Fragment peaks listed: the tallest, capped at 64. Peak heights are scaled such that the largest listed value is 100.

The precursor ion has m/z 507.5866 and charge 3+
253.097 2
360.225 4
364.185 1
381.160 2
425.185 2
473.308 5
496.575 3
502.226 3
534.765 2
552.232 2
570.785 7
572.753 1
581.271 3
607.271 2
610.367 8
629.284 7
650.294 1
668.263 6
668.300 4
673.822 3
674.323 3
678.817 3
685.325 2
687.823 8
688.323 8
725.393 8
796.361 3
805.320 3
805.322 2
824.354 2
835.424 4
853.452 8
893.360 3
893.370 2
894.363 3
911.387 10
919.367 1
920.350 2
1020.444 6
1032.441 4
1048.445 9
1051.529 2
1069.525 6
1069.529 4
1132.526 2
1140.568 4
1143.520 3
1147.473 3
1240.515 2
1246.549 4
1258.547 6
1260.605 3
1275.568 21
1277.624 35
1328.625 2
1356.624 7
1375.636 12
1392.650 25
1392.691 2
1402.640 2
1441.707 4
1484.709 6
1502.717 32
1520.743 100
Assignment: KDHASEENHINVK
Reliability: 0.99
Modified residues: none
Explained intensity: 71%
Cleavages seen: 10 of 12
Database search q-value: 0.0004
Source protein: Vitellogenin (LOC115192166, A0A674F724)
Location: 1447-1459
Observed mass: 1519.738 Da
Annotation: 360.225 is y3, 473.308 is y4, 610.367 is y5, 853.452 is y7, 1069.529 is y9, 1140.568 is y10, 570.785 is y10^2, 1277.624 is y11, 1392.650 is y12, 668.300 is b6, 911.387 is b8, 1048.445 is b9, 581.271 is b10^2, 1275.568 is b11, 687.823 is b12^2, 1260.605 is y11-NH3, 1375.636 is y12-NH3, 650.294 is b6-H2O, 893.370 is b8-H2O, 894.363 is b8-NH3, 1143.520 is b10-H2O, 572.753 is b10-NH3^2, 1258.547 is b11-NH3, 629.284 is b11-H2O^2, 1356.624 is b12-H2O, 678.817 is b12-H2O^2, 1020.444 is a9, 1520.743 is precursor, 688.323 is b12^2 iso1

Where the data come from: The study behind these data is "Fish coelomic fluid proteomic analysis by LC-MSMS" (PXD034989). Sample conditions: organism: Oncorhynchus mykiss. Digest: trypsin. The measurements were made on timsTOF Pro.